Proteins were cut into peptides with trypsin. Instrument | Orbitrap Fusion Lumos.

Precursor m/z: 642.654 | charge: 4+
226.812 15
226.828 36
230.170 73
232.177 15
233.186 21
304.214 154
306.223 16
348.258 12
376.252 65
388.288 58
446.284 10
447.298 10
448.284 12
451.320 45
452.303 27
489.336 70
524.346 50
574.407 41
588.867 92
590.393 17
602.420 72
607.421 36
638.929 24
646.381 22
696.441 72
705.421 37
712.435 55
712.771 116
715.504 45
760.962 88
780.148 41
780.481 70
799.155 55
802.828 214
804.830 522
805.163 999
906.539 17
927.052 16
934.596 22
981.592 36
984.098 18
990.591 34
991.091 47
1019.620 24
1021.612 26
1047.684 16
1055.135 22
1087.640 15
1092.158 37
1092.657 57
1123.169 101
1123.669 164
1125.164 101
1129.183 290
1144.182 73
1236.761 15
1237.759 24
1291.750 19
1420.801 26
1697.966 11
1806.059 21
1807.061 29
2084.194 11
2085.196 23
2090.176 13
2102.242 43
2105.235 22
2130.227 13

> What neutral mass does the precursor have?
2566.587 Da, which is the difference m/z − 1.00728 multiplied by 4.

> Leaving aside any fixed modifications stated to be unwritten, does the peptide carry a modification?
Yes. What should be reported: a TMTpro tag on the N-terminus, a TMTpro tag on K5 and a TMTpro tag on K14.

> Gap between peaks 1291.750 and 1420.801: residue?
Observed difference: 129.051. Matching residue: glutamate (E). Residue mass: 129.043.

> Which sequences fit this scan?
- (+304.21)-ALLLK(+304.21)EDEIVIDRK(+304.21): 99%

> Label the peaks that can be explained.
y2²⁺ = 304.214 | y7²⁺ = 588.867 | b8²⁺ = 760.962 | b3 = 602.420 | b7²⁺ = 696.441 | b2 = 489.336 | b1 = 376.252 | y6²⁺ = 524.346 | y1 = 451.320 | b4 = 715.504 | b5²⁺ = 574.407 | y3-NH3 = 705.421 | y2 = 607.421 | y9 = 1420.801 | b6²⁺ = 638.929 | y8²⁺ = 646.381 | y5 = 934.596 | y8 = 1291.750 | y2-NH3 = 590.393 | y10²⁺ = 927.052 | y6 = 1047.684 | a1 = 348.258

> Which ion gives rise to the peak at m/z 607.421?
The annotation at m/z 607.421 is y2, which stands for the last 2 residues (RK), charge 1+.

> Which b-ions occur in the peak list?
b1, b2, b3, b4, b5, b6, b7 and b8.